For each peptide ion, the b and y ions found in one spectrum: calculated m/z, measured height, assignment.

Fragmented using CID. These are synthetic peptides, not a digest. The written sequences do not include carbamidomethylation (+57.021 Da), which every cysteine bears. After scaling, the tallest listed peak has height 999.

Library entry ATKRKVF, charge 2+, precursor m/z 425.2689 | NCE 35
m/z: 166.086 relInt: 110 assignment: y1
m/z: 173.092 relInt: 40 assignment: b2
m/z: 265.155 relInt: 90 assignment: y2
m/z: 293.195 relInt: 220 assignment: b5^2
m/z: 339.227 relInt: 250 assignment: y5^2
m/z: 342.729 relInt: 999 assignment: b6^2
m/z: 389.750 relInt: 310 assignment: y6^2
m/z: 393.250 relInt: 280 assignment: y3
m/z: 457.288 relInt: 30 assignment: b4
m/z: 549.351 relInt: 110 assignment: y4
m/z: 585.383 relInt: 170 assignment: b5
m/z: 677.446 relInt: 100 assignment: y5
m/z: 684.452 relInt: 90 assignment: b6

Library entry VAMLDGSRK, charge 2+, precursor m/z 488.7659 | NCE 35
m/z: 171.113 relInt: 90 assignment: b2
m/z: 302.153 relInt: 210 assignment: b3
m/z: 303.214 relInt: 30 assignment: y2
m/z: 338.193 relInt: 80 assignment: y6^2
m/z: 390.246 relInt: 20 assignment: y3
m/z: 403.713 relInt: 999 assignment: y7^2
m/z: 415.237 relInt: 60 assignment: b4
m/z: 439.232 relInt: 549 assignment: y8^2
m/z: 447.267 relInt: 579 assignment: y4
m/z: 530.264 relInt: 130 assignment: b5
m/z: 562.294 relInt: 699 assignment: y5
m/z: 675.378 relInt: 500 assignment: y6
m/z: 806.419 relInt: 310 assignment: y7
m/z: 830.419 relInt: 80 assignment: b8
m/z: 877.456 relInt: 50 assignment: y8

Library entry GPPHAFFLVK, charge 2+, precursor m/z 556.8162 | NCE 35
m/z: 246.181 relInt: 40 assignment: y2
m/z: 252.134 relInt: 30 assignment: b3
m/z: 359.265 relInt: 30 assignment: y3
m/z: 389.193 relInt: 90 assignment: b4
m/z: 431.253 relInt: 60 assignment: y7^2
m/z: 434.229 relInt: 20 assignment: b8^2
m/z: 460.230 relInt: 100 assignment: b5
m/z: 479.779 relInt: 400 assignment: y8^2
m/z: 483.763 relInt: 20 assignment: b9^2
m/z: 506.334 relInt: 60 assignment: y4
m/z: 528.305 relInt: 170 assignment: y9^2
m/z: 607.299 relInt: 60 assignment: b6
m/z: 653.402 relInt: 160 assignment: y5
m/z: 724.439 relInt: 310 assignment: y6
m/z: 754.367 relInt: 50 assignment: b7
m/z: 861.498 relInt: 350 assignment: y7
m/z: 867.451 relInt: 140 assignment: b8
m/z: 958.551 relInt: 999 assignment: y8
m/z: 966.520 relInt: 250 assignment: b9

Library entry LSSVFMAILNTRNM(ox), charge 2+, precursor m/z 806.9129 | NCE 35
m/z: 280.096 relInt: 40 assignment: y2
m/z: 387.224 relInt: 70 assignment: b4
m/z: 436.197 relInt: 80 assignment: y3
m/z: 534.292 relInt: 20 assignment: b5
m/z: 537.245 relInt: 140 assignment: y4
m/z: 613.805 relInt: 20 assignment: y10^2
m/z: 651.288 relInt: 859 assignment: y5
m/z: 663.339 relInt: 20 assignment: y11^2
m/z: 665.333 relInt: 20 assignment: b6
m/z: 667.368 relInt: 10 assignment: b12^2
m/z: 724.390 relInt: 50 assignment: b13^2
m/z: 736.370 relInt: 70 assignment: b7
m/z: 750.371 relInt: 999 assignment: y13^2
m/z: 764.372 relInt: 340 assignment: y6
m/z: 849.454 relInt: 110 assignment: b8
m/z: 877.456 relInt: 180 assignment: y7
m/z: 948.493 relInt: 150 assignment: y8
m/z: 962.538 relInt: 120 assignment: b9
m/z: 1076.581 relInt: 70 assignment: b10
m/z: 1079.534 relInt: 100 assignment: y9
m/z: 1177.629 relInt: 60 assignment: b11
m/z: 1226.602 relInt: 80 assignment: y10
m/z: 1333.730 relInt: 150 assignment: b12
m/z: 1447.773 relInt: 40 assignment: b13